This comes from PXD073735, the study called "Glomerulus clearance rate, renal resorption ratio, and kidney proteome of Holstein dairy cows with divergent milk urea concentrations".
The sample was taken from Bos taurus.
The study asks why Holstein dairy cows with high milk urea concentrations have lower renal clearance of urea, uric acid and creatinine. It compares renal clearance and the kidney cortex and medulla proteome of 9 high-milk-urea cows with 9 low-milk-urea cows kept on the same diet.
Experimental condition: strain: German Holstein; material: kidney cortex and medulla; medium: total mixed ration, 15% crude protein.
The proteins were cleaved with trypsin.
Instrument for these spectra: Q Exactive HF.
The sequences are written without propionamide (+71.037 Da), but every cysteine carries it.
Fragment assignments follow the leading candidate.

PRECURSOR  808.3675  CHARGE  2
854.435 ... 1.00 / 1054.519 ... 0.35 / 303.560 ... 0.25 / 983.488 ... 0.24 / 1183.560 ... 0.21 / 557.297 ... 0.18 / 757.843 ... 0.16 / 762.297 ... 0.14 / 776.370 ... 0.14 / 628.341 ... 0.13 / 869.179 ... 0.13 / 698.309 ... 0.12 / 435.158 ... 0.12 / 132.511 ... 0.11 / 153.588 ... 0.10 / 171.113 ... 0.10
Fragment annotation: 628.341 [y(6)], 854.435 [y(8) +PE], 983.488 [y(9) +E], 1054.519 [y(10) +A], 1183.560 [y(11) +E], 757.843 [y(14)++ +PSM(ox)], 762.297 [b(7)], 171.113 [a(2)], 776.370 [p-CH4SO++], 435.158 [internal-SM(ox)EA]
Best candidate: TPSM(ox)EAEPEAPSPTR
How sure: 99%
Modifications: oxidation on M4
Chemical formula: C66H106N18O27S
Precursor error: +0.6 ppm
Protein match: Ladinin 1 (LAD1, A0A3S5ZP82)
Position in protein: 283-297
Species: Bos taurus